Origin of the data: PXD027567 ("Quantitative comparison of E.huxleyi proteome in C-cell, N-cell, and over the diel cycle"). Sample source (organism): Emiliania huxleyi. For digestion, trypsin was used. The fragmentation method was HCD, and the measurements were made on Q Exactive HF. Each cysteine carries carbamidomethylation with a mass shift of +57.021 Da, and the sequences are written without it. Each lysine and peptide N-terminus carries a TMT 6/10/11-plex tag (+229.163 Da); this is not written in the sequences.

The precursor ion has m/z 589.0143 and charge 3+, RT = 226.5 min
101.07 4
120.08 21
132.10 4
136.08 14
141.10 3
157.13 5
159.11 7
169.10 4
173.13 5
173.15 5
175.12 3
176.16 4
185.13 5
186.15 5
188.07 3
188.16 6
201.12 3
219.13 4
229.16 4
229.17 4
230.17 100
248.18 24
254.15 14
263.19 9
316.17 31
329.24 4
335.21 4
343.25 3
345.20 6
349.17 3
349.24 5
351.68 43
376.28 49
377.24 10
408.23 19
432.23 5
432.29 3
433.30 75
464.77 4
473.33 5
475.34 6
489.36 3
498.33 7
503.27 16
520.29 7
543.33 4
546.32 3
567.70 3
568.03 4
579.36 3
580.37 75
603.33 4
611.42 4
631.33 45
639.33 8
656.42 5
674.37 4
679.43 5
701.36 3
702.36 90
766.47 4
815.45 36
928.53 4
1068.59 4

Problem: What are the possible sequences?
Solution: DSAQALLASVFGK
Confidence in the match: confident
Lower-ranked matches: none close

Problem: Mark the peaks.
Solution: [(230.17, "whole tag"), (702.36, "b5"), (580.37, "y3"), (433.30, "y2"), (376.28, "y1"), (631.33, "b4"), (815.45, "b6"), (120.08, "immonium F"), (503.27, "b3"), (345.20, "b1"), (432.23, "b2"), (157.13, "internal AL-CO"), (185.13, "internal AL"), (679.43, "y4"), (1068.59, "b9-H2O"), (766.47, "y5"), (101.07, "immonium Q"), (674.37, "a5"), (928.53, "b7"), (603.33, "a4")]

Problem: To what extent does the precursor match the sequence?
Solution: The theoretical value, m/z 589.0135, yields a relative error of +1.3 ppm.

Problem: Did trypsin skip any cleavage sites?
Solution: Missed cleavages: none.